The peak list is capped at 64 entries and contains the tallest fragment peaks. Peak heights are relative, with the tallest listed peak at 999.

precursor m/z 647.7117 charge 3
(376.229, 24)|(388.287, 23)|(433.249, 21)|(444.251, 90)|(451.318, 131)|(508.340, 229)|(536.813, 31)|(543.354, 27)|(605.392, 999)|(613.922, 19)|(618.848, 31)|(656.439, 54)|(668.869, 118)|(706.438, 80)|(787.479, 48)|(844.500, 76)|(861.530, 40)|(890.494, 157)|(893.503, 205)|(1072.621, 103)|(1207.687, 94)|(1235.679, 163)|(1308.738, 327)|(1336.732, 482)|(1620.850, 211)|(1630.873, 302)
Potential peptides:
1. (tmtpro)-VRIMGPNYTPGK(tmtpro) (confident, 99%)
Modifications: a TMTpro tag on the N-terminus and a TMTpro tag on K12
Formula: C75[13C]14H147N19[15N]4O22S
Calculated monoisotopic mass: 1940.1163 Da
Intensity explained: 73%
Backbone bonds with an ion: 6 of 11
Taxon: Homo sapiens
Observed mass: 1940.113 Da
Order not fixed by the main ion series: V1-G5, P6-N7
Interpreted peaks:
(376.229, 24) <n/a>|(388.287, 23) <n/a>|(433.249, 21) <n/a>|(444.251, 90) <n/a>|(451.318, 131) <y1>|(508.340, 229) <y2>|(536.813, 31) <b7^2>|(543.354, 27) <b2-NH3>|(605.392, 999) <y3>|(613.922, 19) <n/a>|(618.848, 31) <n/a>|(656.439, 54) <b3-NH3>|(668.869, 118) <b9^2>|(706.438, 80) <y4>|(787.479, 48) <b4-NH3>|(844.500, 76) <b5-NH3>|(861.530, 40) <b5>|(890.494, 157) <n/a>|(893.503, 205) <n/a>|(1072.621, 103) <b7>|(1207.687, 94) <a8>|(1235.679, 163) <b8>|(1308.738, 327) <a9>|(1336.732, 482) <b9>|(1620.850, 211) <n/a>|(1630.873, 302) <n/a>

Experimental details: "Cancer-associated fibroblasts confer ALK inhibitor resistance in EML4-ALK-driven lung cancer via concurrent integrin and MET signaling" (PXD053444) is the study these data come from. This sample is of Homo sapiens origin. Urea lysis, reduction/alkylation, Lys-C digestion, TMTpro 16-plex labelling, pooling, high-pH reversed-phase fractionation into 24 concatenated fractions; nanoLC C18 120-min gradient, Q Exactive HF-X, top-20 DDA. Sample conditions: run type: fraction series; extract: whole proteome (no phospho-enrichment); tmt channels: vehicle (DMSO) or ALK inhibitor (AL1), monoculture or coculture with fibroblasts, 4 replicates each; fraction: 02.